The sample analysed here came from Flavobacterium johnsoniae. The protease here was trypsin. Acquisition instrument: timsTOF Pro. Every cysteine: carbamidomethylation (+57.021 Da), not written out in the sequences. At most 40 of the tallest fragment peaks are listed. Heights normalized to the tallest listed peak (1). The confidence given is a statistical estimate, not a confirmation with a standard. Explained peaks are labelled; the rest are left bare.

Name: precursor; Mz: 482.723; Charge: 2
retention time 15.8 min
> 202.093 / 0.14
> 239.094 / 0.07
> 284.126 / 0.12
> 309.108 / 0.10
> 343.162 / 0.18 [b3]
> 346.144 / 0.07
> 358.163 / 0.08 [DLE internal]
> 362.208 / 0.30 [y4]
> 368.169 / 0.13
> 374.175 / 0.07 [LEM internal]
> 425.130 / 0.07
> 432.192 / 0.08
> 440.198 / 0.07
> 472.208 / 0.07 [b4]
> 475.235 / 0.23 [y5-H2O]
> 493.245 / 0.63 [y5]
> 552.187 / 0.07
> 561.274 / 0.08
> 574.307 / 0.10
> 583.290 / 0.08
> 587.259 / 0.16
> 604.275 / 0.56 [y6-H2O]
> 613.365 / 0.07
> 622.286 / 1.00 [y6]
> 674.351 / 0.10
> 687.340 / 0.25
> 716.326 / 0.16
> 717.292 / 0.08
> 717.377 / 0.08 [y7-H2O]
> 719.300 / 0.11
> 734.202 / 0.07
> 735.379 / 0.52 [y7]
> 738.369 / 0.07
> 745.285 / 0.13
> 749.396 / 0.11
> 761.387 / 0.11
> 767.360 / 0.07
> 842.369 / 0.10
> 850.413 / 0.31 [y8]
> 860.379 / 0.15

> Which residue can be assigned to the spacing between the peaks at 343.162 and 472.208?
With a residue mass of 129.043, glutamate (E) matches the gap of 129.046.

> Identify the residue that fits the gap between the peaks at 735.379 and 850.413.
The gap is 115.034, which matches aspartate (D), residue mass 115.027.

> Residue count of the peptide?
9 residues in total.

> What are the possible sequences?
NDLEMASGK
Estimated probability: 99%

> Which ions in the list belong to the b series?
b3 and b4.